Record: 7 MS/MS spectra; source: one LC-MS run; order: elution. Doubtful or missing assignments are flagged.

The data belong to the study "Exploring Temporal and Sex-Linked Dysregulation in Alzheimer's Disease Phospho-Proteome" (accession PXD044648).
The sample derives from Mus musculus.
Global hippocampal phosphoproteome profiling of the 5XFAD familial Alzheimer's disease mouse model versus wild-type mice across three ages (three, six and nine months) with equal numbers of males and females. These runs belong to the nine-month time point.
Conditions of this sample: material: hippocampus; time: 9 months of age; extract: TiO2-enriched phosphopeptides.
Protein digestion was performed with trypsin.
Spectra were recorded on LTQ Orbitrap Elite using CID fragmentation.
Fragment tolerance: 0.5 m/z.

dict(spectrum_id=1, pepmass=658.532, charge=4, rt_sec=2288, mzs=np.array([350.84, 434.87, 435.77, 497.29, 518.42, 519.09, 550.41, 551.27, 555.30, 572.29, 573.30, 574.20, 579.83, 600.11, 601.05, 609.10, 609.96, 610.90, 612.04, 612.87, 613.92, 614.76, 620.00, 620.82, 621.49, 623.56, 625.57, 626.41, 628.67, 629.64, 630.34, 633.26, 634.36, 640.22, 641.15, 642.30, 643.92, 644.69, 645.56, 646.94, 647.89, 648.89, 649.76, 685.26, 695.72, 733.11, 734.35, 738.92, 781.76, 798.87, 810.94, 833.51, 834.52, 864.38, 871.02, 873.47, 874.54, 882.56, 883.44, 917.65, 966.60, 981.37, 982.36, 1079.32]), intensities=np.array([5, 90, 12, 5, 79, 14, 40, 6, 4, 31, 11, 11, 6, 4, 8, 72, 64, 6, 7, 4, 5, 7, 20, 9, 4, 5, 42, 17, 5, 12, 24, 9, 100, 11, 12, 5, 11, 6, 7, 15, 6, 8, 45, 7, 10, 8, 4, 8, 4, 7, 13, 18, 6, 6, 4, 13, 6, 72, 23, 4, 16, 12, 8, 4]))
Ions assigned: [(572.29, "y5"), (434.87, "y8 2+ +PAK"), (518.42, "y14 3+"), (1079.32, "b10"), (550.41, "b15 3+"), (882.56, "b16 2+ +D"), (966.60, "b18 2+ +PA"), (738.92, "b21 3+ +KPG"), (555.30, "y5-NH3"), (609.10, "b6-H2O"), (833.51, "b16-H3PO4 2+"), (873.47, "b16-H2O 2+"), (917.65, "b18-H3PO4 2+"), (981.37, "b10-H3PO4 or b19-H3PO4 2+"), (634.36, "parent-H3PO4 4+"), (573.30, "y5 13C")]
ID: GGS[+79.9663]SEELHDSPRDNSDPAKPGNER (prob. 30%); GGSS[+79.9663]EELHDSPRDNSDPAKPGNER (prob. 30%); GGSSEELHDS[+79.9663]PRDNSDPAKPGNER (prob. 20%); GGSSEELHDSPRDNS[+79.9663]DPAKPGNER (prob. 10%)
Protein: Hepatoma-derived growth factor-related protein 2 (Hdgfl2, Q3UMU9)
Location: 626-649

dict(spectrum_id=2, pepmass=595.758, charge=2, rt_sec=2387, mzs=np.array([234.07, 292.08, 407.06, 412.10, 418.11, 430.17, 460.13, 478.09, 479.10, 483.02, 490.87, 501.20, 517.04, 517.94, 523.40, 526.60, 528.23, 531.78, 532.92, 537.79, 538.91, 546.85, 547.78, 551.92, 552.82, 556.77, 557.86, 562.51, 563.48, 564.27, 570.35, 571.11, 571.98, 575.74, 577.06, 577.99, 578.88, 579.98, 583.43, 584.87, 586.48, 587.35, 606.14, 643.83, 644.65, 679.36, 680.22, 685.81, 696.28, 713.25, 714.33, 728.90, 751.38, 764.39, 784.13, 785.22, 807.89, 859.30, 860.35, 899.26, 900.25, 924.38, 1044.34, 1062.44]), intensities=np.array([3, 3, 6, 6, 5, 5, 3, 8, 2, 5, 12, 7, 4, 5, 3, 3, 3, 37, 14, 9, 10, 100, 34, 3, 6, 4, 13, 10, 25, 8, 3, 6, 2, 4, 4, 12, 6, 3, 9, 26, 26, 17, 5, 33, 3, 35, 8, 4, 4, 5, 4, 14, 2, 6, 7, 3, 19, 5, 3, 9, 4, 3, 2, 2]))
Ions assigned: [(528.23, "y4"), (584.87, "y5 +G"), (713.25, "y6 +Q"), (784.13, "y7 +A"), (899.26, "y8 +D"), (1062.44, "y9 +Y"), (531.78, "y9 2+"), (292.08, "b3 +GAY"), (407.06, "b4 +D"), (478.09, "b5 +A"), (606.14, "b6 +Q"), (430.17, "y4-H3PO4"), (460.13, "b5-H2O"), (859.30, "b9-H2O"), (546.85, "parent-H3PO4 2+"), (586.48, "parent-H2O 2+"), (479.10, "b5 13C"), (785.22, "y7 13C"), (900.25, "y8 13C")]
ID: GAYDAQGTLS[+79.9663]K (prob. 75%); GAYDAQGT[+79.9663]LSK (prob. 20%)

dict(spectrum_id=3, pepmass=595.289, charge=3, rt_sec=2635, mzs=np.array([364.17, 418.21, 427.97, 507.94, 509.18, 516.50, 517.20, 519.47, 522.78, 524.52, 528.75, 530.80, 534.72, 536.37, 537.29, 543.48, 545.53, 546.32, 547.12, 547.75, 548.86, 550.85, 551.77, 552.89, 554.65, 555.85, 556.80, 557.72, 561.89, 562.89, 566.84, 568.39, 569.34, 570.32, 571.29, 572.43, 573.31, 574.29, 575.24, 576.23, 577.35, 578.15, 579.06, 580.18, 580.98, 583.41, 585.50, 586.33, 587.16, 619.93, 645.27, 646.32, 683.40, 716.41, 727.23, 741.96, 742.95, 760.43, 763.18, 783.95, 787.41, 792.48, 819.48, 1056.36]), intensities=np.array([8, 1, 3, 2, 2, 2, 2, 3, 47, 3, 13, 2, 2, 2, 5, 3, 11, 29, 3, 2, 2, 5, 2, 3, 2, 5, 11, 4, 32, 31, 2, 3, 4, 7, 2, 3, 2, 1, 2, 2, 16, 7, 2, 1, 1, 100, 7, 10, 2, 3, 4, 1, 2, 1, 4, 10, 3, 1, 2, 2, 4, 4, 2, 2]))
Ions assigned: [(546.32, "y5"), (645.27, "y6 +V"), (545.53, "y11 2+"), (792.48, "y15 2+"), (528.75, "y15 3+"), (570.32, "b11 2+"), (619.93, "b12 2+ +V"), (522.78, "y15-H2O 3+"), (364.17, "b3-H2O"), (646.32, "y6 13C")]
ID: LST[+79.9663]PSKTEGSAVQAEAK (prob. 30%); LSTPS[+79.9663]KTEGSAVQAEAK (prob. 25%); LSTPSKTEGS[+79.9663]AVQAEAK (prob. 25%); LSTPSKT[+79.9663]EGSAVQAEAK (prob. 15%)
Protein: Arf-GAP with GTPase, ANK repeat and PH domain-containing protein 2 (Agap2, Q3UHD9)
Location: 832-848

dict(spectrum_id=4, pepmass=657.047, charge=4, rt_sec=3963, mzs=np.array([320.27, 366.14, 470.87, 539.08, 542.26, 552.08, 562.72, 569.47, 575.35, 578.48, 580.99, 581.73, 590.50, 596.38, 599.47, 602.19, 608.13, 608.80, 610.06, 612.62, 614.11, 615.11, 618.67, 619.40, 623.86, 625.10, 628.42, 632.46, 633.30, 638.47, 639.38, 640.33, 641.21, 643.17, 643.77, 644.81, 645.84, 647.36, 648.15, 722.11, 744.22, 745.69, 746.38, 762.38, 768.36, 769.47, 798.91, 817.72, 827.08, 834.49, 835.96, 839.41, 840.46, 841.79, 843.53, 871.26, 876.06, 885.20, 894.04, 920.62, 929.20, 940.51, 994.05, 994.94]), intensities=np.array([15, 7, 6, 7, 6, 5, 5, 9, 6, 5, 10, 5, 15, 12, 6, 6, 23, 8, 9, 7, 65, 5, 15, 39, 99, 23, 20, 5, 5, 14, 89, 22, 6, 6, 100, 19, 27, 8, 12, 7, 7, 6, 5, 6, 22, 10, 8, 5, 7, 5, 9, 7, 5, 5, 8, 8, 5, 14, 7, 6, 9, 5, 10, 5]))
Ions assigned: [(542.26, "y4"), (639.38, "y5 +P"), (320.27, "y5 2+"), (768.36, "y6 +E"), (839.41, "y7 +A"), (940.51, "y8 +T"), (610.06, "b12 2+"), (843.53, "b17 2+"), (894.04, "b18 2+ +T"), (929.20, "b19 2+ +A"), (994.05, "b20 2+ +E"), (762.38, "b8-H2O"), (640.33, "y5 13C"), (769.47, "y6 13C")]
ID: ETAAAHQASSS[+79.9663]PPIDAATAEPYGFR (prob. 40%); ET[+79.9663]AAAHQASSSPPIDAATAEPYGFR (prob. 20%); ETAAAHQAS[+79.9663]SSPPIDAATAEPYGFR (prob. 15%); ETAAAHQASS[+79.9663]SPPIDAATAEPYGFR (prob. 10%)
Protein: Microtubule-associated protein 1B (Map1b, P14873)
Location: 1805-1829

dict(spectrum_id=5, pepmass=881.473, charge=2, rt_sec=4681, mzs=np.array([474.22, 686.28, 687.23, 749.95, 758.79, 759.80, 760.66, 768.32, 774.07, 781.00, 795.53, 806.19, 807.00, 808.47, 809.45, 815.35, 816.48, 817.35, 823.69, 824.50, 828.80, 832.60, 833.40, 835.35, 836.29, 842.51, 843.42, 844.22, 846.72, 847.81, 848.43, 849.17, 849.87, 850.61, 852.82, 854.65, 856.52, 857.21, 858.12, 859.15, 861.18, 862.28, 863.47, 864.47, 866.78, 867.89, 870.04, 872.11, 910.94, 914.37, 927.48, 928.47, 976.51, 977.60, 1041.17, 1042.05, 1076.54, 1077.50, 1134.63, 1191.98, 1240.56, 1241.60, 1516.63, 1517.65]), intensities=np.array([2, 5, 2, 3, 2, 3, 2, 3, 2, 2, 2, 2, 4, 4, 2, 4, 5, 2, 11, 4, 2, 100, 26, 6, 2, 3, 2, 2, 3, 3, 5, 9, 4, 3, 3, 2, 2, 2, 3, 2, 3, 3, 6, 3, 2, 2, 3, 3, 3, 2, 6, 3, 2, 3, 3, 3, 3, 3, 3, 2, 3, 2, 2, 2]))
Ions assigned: [(474.22, "y4"), (686.28, "y6 +PD"), (927.48, "y8 +LK"), (1240.56, "y11 +PTD"), (835.35, "b7"), (1076.54, "b9 +LK"), (1516.63, "b13"), (850.61, "b8-H3PO4"), (832.60, "parent-H3PO4 2+"), (687.23, "y6 13C"), (836.29, "b7 13C"), (928.47, "y8 13C"), (1241.60, "y11 13C")]
ID: KLS[+79.9663]LPTDLKPDLDVK (prob. 95%); KLSLPT[+79.9663]DLKPDLDVK (prob. 5%)
Modifications: phosphorylation on S3
Monoisotopic mass: 1760.9325 Da
Protein: Syntaxin-binding protein 5 (Stxbp5, Q8K400)
Location: 758-772
Residues whose order the peaks leave open: K1-L4, P5-D7, L8-K9, P10-D11, L12-D13, V14-K15

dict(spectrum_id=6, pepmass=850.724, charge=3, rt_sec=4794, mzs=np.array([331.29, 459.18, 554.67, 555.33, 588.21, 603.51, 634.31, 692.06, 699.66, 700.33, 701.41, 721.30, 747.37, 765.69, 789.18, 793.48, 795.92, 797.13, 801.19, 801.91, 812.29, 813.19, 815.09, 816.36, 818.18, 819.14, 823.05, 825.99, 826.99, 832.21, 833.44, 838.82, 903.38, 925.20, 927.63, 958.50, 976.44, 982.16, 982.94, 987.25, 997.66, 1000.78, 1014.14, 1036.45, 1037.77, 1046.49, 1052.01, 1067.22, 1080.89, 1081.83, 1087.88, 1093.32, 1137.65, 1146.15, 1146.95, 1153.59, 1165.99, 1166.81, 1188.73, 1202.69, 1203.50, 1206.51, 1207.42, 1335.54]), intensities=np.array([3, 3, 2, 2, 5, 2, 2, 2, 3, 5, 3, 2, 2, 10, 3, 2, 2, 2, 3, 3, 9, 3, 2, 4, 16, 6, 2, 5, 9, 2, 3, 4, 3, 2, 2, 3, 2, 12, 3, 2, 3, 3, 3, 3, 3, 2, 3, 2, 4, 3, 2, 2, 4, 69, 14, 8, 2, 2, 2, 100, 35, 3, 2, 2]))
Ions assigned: [(331.29, "y3 +AIK"), (459.18, "y4 +Q"), (588.21, "y5 +E"), (958.50, "y8 +EQL"), (1093.32, "b10"), (1206.51, "b11 +L"), (982.16, "b17 2+"), (1046.49, "b18 2+ +E"), (1146.15, "b20 2+ +QA"), (1202.69, "b21 2+ +I"), (812.29, "b15-H3PO4 2+"), (997.66, "b18-H3PO4 2+"), (1153.59, "b21-H3PO4 2+"), (818.18, "parent-H3PO4 3+"), (1207.42, "b11 13C")]
ID: VPSPVS[+79.9663]SEDDLQEEEQLEQAIK (prob. 35%); VPS[+79.9663]PVSSEDDLQEEEQLEQAIK (prob. 35%); VPSPVSS[+79.9663]EDDLQEEEQLEQAIK (prob. 20%)
Protein: Secretogranin-2 (Scg2, Q03517)
Location: 527-548

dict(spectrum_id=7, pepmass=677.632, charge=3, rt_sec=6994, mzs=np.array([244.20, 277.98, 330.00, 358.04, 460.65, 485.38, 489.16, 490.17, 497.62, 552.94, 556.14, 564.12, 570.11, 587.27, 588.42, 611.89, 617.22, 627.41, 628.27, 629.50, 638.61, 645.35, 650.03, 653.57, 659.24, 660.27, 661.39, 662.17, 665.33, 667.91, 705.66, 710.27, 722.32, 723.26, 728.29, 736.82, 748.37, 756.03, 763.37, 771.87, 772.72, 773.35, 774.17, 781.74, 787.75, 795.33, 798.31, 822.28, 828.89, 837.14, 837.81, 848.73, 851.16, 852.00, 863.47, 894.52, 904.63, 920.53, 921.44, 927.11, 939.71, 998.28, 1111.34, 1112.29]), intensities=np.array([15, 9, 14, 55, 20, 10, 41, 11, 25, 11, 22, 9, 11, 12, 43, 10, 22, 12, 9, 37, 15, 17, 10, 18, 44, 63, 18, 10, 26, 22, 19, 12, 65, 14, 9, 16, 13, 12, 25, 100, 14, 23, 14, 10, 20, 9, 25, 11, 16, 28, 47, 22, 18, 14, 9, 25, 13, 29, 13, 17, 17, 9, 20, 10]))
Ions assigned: [(244.20, "y2 +PK"), (358.04, "y3 +N"), (489.16, "y4 +M"), (588.42, "y5 +V"), (659.24, "y6 +A"), (773.35, "y7 +N"), (920.53, "y8 +F"), (552.94, "y10 2+ +AL"), (617.22, "y11 2+ +E"), (781.74, "y14 2+ +TDL"), (570.11, "b5"), (798.31, "b7 +DL"), (927.11, "b8 +E"), (998.28, "b9 +A"), (1111.34, "b10 +L"), (556.14, "b10 2+"), (629.50, "b11 2+ +F"), (722.32, "b13 2+ +NA"), (771.87, "b14 2+ +V"), (837.81, "b15 2+ +M"), (894.52, "b16 2+ +N"), (490.17, "y4 13C"), (774.17, "y7 13C"), (921.44, "y8 13C"), (1112.29, "b10 13C")]
ID: GDS[+79.9663]ETDLEALFNAVMNPK (prob. 70%); GDSET[+79.9663]DLEALFNAVMNPK (prob. 30%)
Protein: Transcriptional coactivator YAP1 (Yap1, P46938)
Location: 44-61